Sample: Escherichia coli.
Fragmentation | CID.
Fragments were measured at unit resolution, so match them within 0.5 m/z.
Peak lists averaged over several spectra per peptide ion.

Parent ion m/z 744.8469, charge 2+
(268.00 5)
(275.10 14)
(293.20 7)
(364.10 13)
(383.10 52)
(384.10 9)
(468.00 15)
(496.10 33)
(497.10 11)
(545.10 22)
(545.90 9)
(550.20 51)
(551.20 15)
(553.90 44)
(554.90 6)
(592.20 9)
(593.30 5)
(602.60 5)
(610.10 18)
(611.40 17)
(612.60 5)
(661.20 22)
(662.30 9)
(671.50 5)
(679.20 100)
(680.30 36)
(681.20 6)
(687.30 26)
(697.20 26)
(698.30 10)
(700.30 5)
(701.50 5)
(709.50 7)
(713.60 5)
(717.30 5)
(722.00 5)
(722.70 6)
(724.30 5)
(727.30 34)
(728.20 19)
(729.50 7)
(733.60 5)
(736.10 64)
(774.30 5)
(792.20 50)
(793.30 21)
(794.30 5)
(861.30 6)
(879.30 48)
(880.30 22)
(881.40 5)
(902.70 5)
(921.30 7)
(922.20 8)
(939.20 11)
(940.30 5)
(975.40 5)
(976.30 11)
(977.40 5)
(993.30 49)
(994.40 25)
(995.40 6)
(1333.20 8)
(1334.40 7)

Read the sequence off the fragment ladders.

At charge 2+, a precursor m/z of 744.8469 gives a neutral mass of 1487.679 Da.

y ions in order from the C-terminus, measured from water plus a proton (19.018):
y2 293.20: +274.18 = perhaps H + H
y3 364.10: +70.90 = A
y4 550.20: +186.10 = W
y5 679.20: +129.00 = E
y6 792.20: +113.00 = L/I
y7 879.30: +87.10 = S
y8 993.30: +114.00 = N
Last y ion to MH+: 495.39 = a stretch that the mass alone does not identify

b ions read from the N-terminal end; the starting point is a proton (1.007):
b? 268.00: +266.99 = a stretch that the mass alone does not identify
b? 383.10: +115.10 = D
b? 496.10: +113.00 = L/I
b? 610.10: +114.00 = N
b? 697.20: +87.10 = S
b? 939.20: +242.00 = perhaps E + L/I, or K/Q + N (order unknown)

So far the sequence reads <266.99>DLNSLEWA<274.18>, with masses in place of the unread parts. L = Leu or Ile.

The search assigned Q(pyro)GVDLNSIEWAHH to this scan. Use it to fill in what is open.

266.99: Q(pyro)GV, 267.122 by calculation
274.18: HH, 274.118 by calculation
Calculated mass 1487.679 Da; observed 1487.679 Da.

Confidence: high
Peak assignments: [(679.20, "y5"), (736.10, "prec-H2O²⁺"), (383.10, "b4"), (550.20, "y4"), (792.20, "y6"), (993.30, "y8"), (879.30, "y7"), (553.90, "y9²⁺"), (680.30, "y5 isotope"), (496.10, "b5"), (697.20, "b7"), (994.40, "y8 isotope"), (661.20, "y5-H2O or y11²⁺"), (880.30, "y7 isotope"), (610.10, "b6"), (611.40, "y10²⁺"), (551.20, "y4 isotope"), (275.10, "y2-H2O"), (364.10, "y3"), (976.30, "y8-NH3"), (939.20, "b9"), (497.10, "b5 isotope"), (698.30, "b7 isotope"), (384.10, "b4 isotope"), (592.20, "b6-H2O"), (921.30, "b9-H2O"), (293.20, "y2"), (861.30, "y7-H2O"), (977.40, "y8-NH3 isotope"), (975.40, "y8-H2O"), (268.00, "b3"), (774.30, "y6-H2O"), (940.30, "b9 isotope")]